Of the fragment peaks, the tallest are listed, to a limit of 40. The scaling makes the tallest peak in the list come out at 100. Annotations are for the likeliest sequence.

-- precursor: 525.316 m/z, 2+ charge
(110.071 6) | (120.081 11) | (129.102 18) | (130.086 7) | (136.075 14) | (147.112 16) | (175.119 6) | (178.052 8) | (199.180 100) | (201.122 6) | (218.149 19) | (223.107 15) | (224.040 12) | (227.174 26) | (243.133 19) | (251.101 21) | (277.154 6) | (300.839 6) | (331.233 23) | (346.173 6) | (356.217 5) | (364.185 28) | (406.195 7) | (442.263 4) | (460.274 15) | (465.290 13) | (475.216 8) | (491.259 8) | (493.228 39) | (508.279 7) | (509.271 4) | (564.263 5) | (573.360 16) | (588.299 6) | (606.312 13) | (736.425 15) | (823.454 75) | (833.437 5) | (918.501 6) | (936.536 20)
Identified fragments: y1-H2O = 129.10, y1-NH3 = 130.09, Y immonium = 136.08, y1 = 147.11, a2 = 199.18, y2-NH3 = 201.12, y2 = 218.15, internal SY-CO = 223.11, b2 = 227.17, internal IE = 243.13, internal SY = 251.10, internal YI = 277.15, y3 = 331.23, internal LSY-H2O = 346.17, internal IEI = 356.22, internal LSY = 364.19, internal YIE = 406.20, y4-H2O = 442.26, y4 = 460.27, internal SYIE = 493.23, y5 = 573.36, y6 = 736.43, y7 = 823.45, y8 = 936.54
Proposed peptide: ILSYIEIAK, 65%; ILSYLEIAK, 30%
The sequence fits with Ile and with Leu.

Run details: Digestion enzyme: trypsin. Acquisition instrument: Q Exactive HF.